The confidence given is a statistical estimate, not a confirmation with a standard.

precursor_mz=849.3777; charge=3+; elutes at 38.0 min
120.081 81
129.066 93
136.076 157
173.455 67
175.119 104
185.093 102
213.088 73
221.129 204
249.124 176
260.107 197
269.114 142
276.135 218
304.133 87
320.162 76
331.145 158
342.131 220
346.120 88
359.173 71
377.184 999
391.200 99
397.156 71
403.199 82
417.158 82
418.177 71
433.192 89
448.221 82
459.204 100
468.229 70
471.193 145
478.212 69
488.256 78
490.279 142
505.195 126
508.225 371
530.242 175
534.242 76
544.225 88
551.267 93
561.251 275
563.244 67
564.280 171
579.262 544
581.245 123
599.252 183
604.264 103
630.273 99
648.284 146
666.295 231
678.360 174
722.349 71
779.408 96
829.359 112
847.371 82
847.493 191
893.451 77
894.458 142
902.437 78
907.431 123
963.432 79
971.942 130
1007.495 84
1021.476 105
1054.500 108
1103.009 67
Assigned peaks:
120.081 → Imm-F
136.076 → Imm-Y
175.119 → y1
185.093 → a2
213.088 → b2
320.162 → int(VYG)
342.131 → b3
459.204 → int(YGTH)
490.279 → y4
505.195 → b4
604.264 → b5
678.360 → y6
779.408 → y7
893.451 → y8
963.432 → y17-NH3++
971.942 → y17++
1007.495 → y9
1021.476 → y18++
1103.009 → y19++
Putative peptide: DPEYVYGTHNEAYNNTSTPAFR, high
Mods: none; Formula: C112H156N30O39; Intensity explained: 23%; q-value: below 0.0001; Precursor neutral mass: 2545.111 Da

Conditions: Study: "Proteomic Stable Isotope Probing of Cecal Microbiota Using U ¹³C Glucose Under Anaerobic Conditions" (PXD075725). Proteomic stable isotope probing was used to identify active members of mouse cecal microbiota that assimilate carbon from glucose. Cecal microbiota were incubated anaerobically in deoxygenated M9 medium with 100% U-13C glucose, and proteins were analysed by metaproteomics to measure 13C incorporation. Experimental condition: organism: mouse cecal microbiota; treatment: 100% U-13C glucose labelling; medium: deoxygenated M9 medium with 0.3 g/L sodium thioglycolate; setting: anaerobic incubation. The protein sample was treated with trypsin for digestion. Instrument: Orbitrap Fusion Lumos, HCD.